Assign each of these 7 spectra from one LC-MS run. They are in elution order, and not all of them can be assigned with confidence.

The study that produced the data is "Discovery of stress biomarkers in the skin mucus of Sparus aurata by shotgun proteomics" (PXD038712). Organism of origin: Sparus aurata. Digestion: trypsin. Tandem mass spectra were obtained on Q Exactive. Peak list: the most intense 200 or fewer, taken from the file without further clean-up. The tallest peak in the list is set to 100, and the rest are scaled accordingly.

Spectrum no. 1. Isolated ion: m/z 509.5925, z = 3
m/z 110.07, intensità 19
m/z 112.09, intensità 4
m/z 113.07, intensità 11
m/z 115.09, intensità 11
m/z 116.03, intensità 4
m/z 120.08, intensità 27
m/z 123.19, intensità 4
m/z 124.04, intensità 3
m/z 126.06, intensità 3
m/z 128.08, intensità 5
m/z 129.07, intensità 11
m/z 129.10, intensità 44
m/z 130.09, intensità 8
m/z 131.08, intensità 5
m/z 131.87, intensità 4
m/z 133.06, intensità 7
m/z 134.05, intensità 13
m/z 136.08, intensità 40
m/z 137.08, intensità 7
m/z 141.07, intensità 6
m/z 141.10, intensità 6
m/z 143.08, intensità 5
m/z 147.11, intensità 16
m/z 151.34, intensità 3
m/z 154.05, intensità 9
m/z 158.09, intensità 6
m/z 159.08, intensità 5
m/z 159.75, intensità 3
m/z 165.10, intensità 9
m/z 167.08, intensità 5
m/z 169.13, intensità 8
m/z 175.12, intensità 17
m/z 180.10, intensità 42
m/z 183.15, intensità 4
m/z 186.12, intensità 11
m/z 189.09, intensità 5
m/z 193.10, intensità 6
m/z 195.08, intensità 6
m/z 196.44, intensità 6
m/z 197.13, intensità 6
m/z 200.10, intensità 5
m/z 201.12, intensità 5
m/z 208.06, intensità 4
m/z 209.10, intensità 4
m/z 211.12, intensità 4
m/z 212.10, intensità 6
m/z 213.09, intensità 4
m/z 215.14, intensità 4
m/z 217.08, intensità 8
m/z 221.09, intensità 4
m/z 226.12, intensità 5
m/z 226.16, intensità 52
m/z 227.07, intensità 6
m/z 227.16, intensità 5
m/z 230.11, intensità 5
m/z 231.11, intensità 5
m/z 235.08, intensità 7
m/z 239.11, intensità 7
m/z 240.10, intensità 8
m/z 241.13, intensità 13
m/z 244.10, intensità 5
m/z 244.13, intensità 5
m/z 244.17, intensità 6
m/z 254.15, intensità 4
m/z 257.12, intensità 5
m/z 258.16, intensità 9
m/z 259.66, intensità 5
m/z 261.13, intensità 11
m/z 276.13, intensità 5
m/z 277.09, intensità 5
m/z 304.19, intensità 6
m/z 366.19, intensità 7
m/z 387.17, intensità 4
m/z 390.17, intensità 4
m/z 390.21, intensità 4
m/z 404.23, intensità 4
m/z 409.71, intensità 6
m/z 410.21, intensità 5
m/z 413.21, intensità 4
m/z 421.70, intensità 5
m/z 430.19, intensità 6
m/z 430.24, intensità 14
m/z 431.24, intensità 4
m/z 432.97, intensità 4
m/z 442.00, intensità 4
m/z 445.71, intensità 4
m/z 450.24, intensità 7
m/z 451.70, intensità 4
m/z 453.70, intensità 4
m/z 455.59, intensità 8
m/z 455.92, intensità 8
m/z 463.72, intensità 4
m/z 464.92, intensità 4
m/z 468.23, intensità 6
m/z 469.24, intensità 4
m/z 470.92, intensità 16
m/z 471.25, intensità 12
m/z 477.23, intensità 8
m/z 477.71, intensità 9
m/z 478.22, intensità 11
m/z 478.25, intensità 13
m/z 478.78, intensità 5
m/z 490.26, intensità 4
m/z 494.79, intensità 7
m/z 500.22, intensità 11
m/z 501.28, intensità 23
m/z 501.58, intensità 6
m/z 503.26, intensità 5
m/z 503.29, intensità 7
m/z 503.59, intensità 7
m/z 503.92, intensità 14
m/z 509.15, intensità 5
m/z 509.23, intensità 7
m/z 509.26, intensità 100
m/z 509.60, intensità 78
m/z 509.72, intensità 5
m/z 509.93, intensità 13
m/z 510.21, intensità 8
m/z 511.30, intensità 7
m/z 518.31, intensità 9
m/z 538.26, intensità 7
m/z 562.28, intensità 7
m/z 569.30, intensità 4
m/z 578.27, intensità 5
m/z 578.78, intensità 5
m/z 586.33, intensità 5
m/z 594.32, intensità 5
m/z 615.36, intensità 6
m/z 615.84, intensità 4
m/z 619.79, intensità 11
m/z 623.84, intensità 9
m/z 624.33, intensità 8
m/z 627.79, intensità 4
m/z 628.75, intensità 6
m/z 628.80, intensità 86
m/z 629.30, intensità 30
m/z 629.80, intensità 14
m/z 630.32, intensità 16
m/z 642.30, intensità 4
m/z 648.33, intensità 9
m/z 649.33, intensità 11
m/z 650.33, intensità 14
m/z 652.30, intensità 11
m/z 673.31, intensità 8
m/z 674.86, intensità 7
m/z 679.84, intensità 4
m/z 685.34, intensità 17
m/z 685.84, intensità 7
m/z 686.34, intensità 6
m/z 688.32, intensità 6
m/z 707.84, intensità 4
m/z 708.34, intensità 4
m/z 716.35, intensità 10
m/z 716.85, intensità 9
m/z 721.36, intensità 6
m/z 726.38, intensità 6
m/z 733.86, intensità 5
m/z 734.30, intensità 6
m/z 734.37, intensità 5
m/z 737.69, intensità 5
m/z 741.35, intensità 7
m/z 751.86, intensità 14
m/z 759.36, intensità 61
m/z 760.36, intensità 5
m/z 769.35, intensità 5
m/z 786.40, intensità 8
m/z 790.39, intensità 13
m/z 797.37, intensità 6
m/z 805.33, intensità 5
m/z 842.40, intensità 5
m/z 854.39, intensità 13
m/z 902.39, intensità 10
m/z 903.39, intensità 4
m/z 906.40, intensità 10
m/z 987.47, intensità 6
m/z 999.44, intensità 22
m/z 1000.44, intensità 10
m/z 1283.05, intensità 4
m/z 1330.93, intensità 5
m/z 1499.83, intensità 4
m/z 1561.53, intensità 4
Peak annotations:
ion	m/z
y1 +D	134.05
y6	734.30
y7 +A	805.33
y8 +P	902.39
y8(2+)	451.70
y9 +P	999.44
y9(2+)	500.22
y10(2+) +R	578.27
y11(2+) +T	628.80
y12(2+) +I	685.34
b3(2+) +RIT	186.12
y1-H2O	116.03
y11-H2O(2+)	619.79
b5-NH3(2+)	304.19
b9-NH3(2+)	494.79
b11-NH3(2+)	623.84
p-H2O(3+)	503.26
p-NH3(3+)	503.59
p(3+)	509.26
immonium R-NH3	112.09
p-NH3(3+) iso1	503.92
p(3+) iso1	509.60
p(3+) iso2	509.93
y10(2+) iso1	578.78
y11(2+) iso1	629.30
y11(2+) iso2	629.80
y12(2+) iso1	685.84
y12(2+) iso2	686.34
y8 iso1	903.39
y9 iso1	1000.44
Likeliest peptide: RITRPPAGREEED picked at isotope +1
Estimated confidence: fairly confident
Mods: none
Formula: C62H104N22O23
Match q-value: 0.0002
Order taken from the database: G8-E12

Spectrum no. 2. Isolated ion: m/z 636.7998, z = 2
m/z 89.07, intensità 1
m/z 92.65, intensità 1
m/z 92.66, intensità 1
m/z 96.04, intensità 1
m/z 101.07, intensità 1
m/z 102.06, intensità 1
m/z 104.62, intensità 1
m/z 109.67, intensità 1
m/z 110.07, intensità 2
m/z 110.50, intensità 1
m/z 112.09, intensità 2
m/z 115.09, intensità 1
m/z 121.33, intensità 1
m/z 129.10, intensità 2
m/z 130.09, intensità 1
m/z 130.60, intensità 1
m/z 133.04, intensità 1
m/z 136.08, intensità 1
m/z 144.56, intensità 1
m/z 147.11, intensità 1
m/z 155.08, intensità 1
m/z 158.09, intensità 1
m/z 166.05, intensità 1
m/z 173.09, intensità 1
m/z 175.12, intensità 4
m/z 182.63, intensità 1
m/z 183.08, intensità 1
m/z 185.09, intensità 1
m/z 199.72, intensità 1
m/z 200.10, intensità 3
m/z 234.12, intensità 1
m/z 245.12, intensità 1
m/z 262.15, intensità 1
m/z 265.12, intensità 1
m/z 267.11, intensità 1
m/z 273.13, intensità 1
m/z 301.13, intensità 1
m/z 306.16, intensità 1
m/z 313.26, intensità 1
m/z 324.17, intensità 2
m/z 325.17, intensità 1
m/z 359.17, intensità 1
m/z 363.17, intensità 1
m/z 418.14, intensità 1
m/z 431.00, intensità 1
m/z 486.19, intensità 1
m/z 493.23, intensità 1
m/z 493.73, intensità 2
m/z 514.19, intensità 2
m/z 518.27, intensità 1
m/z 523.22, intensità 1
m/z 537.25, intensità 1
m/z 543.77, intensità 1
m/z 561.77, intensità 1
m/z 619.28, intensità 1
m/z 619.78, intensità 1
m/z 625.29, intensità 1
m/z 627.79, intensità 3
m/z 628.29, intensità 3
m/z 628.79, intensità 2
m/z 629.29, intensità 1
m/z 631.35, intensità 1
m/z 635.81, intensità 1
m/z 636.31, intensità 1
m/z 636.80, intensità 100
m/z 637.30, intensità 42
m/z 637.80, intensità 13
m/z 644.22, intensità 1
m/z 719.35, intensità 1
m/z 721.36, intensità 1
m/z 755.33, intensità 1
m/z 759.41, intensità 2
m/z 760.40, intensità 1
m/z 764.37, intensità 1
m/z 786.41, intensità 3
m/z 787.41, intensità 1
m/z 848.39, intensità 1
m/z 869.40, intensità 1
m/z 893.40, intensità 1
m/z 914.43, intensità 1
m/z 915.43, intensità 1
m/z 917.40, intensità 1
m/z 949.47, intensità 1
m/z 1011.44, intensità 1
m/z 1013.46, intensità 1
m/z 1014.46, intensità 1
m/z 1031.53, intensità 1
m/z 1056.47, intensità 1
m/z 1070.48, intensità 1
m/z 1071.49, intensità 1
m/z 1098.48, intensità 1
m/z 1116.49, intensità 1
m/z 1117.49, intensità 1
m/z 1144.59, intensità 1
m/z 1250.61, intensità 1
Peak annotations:
ion	m/z
y1 +R	175.12
y2 +S	262.15
y5 +AAN	518.27
y6 +I	631.35
y7 +Q	759.41
y9(2+) +YE[Cation:Na]	537.25
b2 +AQ	200.10
b3 +Y	363.17
b4 +E[Cation:Na]	514.19
b6 +QI	755.33
b9 +AAN	1011.44
b10 +S	1098.48
y1-NH3	158.09
y2-NH3	245.12
y3-NH3	359.17
y8-NH3	893.40
y9-NH3	1056.47
b2-NH3	183.08
a4	486.19
a10	1070.48
p-H2O(2+)	627.79
p-NH3(2+)	628.29
p(2+)	636.80
immonium Q	101.07
immonium R-NH3	112.09
immonium Y	136.08
p-NH3(2+) iso1	628.79
p-NH3(2+) iso2	629.29
p(2+) iso1	637.30
p(2+) iso2	637.80
a10 iso1	1071.49
Likeliest peptide: AQYEQIAANSR and a sodium ion in place of a proton (+21.982 Da), position not fixed by the fragments
Estimated confidence: fairly confident

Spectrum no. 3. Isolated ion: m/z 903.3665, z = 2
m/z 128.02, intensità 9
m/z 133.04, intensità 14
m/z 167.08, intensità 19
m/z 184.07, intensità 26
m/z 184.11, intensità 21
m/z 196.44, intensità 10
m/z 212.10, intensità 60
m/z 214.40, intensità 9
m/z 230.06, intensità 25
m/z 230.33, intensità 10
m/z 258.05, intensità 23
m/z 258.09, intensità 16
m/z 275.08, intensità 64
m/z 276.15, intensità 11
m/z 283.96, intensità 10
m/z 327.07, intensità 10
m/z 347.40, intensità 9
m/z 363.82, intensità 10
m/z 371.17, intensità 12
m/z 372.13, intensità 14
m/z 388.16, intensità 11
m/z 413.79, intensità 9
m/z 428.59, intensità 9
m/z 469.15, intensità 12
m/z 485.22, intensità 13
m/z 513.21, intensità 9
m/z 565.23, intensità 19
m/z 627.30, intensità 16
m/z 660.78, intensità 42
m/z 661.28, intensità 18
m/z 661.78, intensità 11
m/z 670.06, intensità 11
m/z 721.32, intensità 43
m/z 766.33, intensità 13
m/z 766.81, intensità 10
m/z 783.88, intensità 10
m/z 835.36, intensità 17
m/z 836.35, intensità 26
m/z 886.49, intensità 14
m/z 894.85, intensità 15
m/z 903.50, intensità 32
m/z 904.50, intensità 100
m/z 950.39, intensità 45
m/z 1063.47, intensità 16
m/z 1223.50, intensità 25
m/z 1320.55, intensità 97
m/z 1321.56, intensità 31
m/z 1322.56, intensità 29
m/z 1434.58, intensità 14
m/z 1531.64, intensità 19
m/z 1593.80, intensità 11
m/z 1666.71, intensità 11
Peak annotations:
ion	m/z
y2 +EK	276.15
y4 +C[Carbamidomethyl]E	565.23
y6 +GV	721.32
y7 +N[Deamidated]	836.35
y8 +N	950.39
y9 +L	1063.47
y10 +C[Carbamidomethyl]	1223.50
y11 +P	1320.55
y11(2+)	660.78
y13 +PN	1531.64
y13(2+)	766.33
b2 +C[Carbamidomethyl]N	275.08
b3 +P	372.13
b2-NH3	258.05
b4-NH3	469.15
a1	133.04
p-NH3(2+)	894.85
NP-CO internal	184.11
NP internal	212.10
PC[Carbamidomethyl] internal	258.09
PC[Carbamidomethyl]L internal	371.17
C[Carbamidomethyl]LN internal	388.16
NPC[Carbamidomethyl]L internal	485.22
y11(2+) iso1	661.28
y11(2+) iso2	661.78
y11 iso1	1321.56
y11 iso2	1322.56
Likeliest peptide: C[Carbamidomethyl]NPNPC[Carbamidomethyl]LNN[Deamidated]GVC[Carbamidomethyl]EEK
Estimated confidence: fairly confident
Mods: carbamidomethylation on C1, carbamidomethylation on C6, deamidation on N9 and carbamidomethylation on C12
Formula: C70H112N22O28S3
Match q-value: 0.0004
Order taken from the database: C1-N2, G10-V11, C12-E13, E14-K15

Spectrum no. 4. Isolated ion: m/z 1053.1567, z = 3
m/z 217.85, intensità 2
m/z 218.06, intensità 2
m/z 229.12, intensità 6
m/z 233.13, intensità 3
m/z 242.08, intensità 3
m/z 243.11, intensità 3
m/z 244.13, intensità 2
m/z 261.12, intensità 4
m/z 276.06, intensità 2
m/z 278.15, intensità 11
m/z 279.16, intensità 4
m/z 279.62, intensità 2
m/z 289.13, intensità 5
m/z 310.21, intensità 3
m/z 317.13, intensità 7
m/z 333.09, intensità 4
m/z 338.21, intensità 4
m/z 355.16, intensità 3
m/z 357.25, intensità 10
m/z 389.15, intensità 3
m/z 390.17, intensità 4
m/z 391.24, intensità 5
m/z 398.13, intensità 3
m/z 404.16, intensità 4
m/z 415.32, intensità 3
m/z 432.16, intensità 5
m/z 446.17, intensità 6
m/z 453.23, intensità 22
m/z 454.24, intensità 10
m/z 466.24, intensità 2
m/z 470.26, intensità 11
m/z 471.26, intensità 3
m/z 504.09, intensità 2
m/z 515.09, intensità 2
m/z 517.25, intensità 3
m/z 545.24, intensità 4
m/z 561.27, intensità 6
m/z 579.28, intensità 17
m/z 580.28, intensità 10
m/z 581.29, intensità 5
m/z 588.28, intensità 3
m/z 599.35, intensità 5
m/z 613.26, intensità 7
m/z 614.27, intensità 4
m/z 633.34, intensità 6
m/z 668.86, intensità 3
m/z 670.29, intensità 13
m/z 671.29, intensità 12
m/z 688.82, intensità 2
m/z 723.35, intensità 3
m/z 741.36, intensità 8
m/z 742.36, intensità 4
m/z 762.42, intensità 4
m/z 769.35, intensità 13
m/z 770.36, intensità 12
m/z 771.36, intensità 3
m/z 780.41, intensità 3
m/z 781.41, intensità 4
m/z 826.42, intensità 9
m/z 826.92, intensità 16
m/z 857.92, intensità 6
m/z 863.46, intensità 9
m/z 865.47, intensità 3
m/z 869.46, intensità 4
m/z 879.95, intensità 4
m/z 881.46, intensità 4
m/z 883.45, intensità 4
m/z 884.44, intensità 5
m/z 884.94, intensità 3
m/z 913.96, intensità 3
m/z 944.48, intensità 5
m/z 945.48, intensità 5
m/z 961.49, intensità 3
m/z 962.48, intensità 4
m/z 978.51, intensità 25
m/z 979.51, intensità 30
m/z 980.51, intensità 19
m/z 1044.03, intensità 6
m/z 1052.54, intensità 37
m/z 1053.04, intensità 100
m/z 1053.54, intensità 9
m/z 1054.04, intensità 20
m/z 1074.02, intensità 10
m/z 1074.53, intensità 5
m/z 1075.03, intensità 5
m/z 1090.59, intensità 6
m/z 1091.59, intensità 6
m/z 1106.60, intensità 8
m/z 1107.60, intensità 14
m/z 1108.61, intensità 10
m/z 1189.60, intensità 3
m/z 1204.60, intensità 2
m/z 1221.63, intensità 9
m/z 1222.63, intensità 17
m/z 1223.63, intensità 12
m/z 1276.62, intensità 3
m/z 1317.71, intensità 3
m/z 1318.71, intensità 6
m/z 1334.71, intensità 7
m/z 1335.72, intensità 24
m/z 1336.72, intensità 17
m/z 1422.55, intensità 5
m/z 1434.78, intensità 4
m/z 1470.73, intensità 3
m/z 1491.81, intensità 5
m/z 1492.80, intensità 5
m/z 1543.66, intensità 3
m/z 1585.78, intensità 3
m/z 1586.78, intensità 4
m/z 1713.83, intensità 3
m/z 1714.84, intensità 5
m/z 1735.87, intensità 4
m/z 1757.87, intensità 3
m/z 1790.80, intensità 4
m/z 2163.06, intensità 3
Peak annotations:
ion	m/z
y3 +PIK	357.25
y6 +GGQ	599.35
y7 +Y	762.42
y8 +T	863.46
y10 +NI	1090.59
y12 +NL	1317.71
y19(2+)	1074.02
y22(2+) +EYI	1276.62
b12	1422.55
b3-H2O	242.08
y19(2+) iso1	1074.53
y19(2+) iso2	1075.03
y10 iso1	1091.59
Likeliest peptide: DGSC[Carbamidomethyl]SVEYIPYEPGTYNLNITYGGQPIK with a sodium ion in place of a proton (+21.982 Da) (unlocalised)
Estimated confidence: tentative

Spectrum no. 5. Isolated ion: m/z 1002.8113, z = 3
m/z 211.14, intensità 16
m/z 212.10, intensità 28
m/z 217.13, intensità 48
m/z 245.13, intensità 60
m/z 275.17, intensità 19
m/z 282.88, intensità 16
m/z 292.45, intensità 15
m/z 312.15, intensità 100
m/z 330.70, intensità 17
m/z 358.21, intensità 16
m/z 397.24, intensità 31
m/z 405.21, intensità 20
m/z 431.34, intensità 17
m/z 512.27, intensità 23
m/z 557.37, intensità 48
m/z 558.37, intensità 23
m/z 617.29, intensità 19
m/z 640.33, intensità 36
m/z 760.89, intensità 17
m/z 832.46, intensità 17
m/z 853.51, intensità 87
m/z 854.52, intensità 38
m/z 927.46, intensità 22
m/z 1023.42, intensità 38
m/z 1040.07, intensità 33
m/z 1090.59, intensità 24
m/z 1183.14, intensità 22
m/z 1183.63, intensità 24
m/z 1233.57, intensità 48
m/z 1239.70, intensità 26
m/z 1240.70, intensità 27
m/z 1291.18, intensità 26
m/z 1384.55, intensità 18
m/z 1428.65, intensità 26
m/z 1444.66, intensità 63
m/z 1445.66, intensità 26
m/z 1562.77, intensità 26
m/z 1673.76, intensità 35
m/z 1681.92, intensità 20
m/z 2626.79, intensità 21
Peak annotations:
ion	m/z
y2 +QK	275.17
y8	1023.42
y10 +PI	1233.57
y10(2+)	617.29
y12 +PN	1444.66
b2 +PF	245.13
b3 +I	358.21
b14	1562.77
a2	217.13
y12 iso1	1445.66
Likeliest peptide: PFINPITGHVEEPMPNPIEEMTEEQK
Estimated confidence: tentative

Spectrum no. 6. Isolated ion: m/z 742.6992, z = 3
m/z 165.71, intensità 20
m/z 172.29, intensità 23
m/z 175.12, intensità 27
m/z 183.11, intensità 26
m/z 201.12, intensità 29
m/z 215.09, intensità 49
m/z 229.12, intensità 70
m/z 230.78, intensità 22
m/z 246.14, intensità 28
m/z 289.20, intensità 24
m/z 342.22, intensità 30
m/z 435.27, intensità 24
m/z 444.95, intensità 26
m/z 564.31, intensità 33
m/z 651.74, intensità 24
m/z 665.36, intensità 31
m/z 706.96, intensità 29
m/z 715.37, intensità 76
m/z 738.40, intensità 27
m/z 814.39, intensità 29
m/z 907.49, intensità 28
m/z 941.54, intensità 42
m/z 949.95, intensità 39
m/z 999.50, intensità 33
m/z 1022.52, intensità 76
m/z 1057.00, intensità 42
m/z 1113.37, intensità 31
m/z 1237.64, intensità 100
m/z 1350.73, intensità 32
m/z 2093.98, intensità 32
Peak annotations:
ion	m/z
y1 +R	175.12
y3 +LF	435.27
y4 +E	564.31
y5 +T	665.36
y7 +EL	907.49
y8 +D	1022.52
y10 +SK	1237.64
y11 +I	1350.73
y16(2+)	949.95
y17(2+) +V	999.50
y18(2+) +D	1057.00
b2 +ID	229.12
a2	201.12
Likeliest peptide: IDVDNN[Deamidated]GFISKDELTELFR
Estimated confidence: leaning
Alternatives: IDVDN[Deamidated]NGFISKDELTELFR, doubtful
Same sequence; the site is what is uncertain.

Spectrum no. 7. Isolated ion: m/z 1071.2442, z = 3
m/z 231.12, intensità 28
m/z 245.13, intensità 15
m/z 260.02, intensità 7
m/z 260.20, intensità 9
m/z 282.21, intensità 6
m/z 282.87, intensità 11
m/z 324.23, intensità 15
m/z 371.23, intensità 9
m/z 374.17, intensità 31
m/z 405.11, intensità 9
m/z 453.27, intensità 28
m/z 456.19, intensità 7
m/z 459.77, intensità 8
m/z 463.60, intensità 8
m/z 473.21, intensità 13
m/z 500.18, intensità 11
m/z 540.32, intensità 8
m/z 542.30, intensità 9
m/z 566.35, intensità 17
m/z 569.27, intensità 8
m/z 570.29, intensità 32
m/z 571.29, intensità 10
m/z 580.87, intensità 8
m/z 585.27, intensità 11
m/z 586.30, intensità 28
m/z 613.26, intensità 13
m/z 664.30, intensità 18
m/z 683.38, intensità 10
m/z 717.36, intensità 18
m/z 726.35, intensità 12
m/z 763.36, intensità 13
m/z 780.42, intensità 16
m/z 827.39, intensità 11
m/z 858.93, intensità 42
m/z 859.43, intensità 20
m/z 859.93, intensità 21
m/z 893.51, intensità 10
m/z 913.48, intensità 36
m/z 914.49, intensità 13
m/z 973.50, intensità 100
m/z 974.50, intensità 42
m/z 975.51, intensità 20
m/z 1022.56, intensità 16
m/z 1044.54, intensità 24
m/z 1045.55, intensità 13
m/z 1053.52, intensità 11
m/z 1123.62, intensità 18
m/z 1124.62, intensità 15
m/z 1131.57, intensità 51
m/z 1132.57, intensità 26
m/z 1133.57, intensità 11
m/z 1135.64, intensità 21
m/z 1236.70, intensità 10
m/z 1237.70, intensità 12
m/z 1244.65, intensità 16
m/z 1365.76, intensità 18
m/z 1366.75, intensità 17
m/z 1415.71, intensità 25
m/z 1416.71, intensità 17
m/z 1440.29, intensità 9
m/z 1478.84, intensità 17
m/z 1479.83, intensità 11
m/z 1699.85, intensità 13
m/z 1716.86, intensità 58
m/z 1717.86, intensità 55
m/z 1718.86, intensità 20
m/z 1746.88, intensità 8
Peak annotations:
ion	m/z
y2 +LK	260.20
y5 +C[Carbamidomethyl]DE	664.30
y6 +V	763.36
y8 +PL	973.50
y9 +A	1044.54
y10 +S	1131.57
y11 +L	1244.65
y13 +GN	1415.71
b2 +MV	231.12
b6	717.36
b8 +PV	913.48
b10 +PI	1123.62
b11 +I	1236.70
b12 +E	1365.76
b13 +I	1478.84
y3-H2O	371.23
PF internal	245.13
PII internal	324.23
PFE internal	374.17
C[Carbamidomethyl]DE internal	405.11
PIIE internal	453.27
PIIEI internal	566.35
PFEPV internal	570.29
PLVC[Carbamidomethyl]D internal	585.27
PFEPV internal iso1	571.29
b8 iso1	914.49
y8 iso1	974.50
y8 iso2	975.51
y9 iso1	1045.55
b10 iso1	1124.62
y10 iso1	1132.57
y10 iso2	1133.57
b11 iso1	1237.70
b12 iso1	1366.75
y13 iso1	1416.71
b13 iso1	1479.83
Likeliest peptide: MVLPFEPVPIIEIP[Oxidation]GFGNLSAPLVC[Carbamidomethyl]DELK picked at isotope +1
Estimated confidence: fairly confident
Mods: oxidation on P14 and carbamidomethylation on C25
Formula: C149H236N32O42S2
Order taken from the database: M1-V2, L3-E6, P7-V8, P9-I10, P14-F16, G17-N18, P22-L23, C25-E27, L28-K29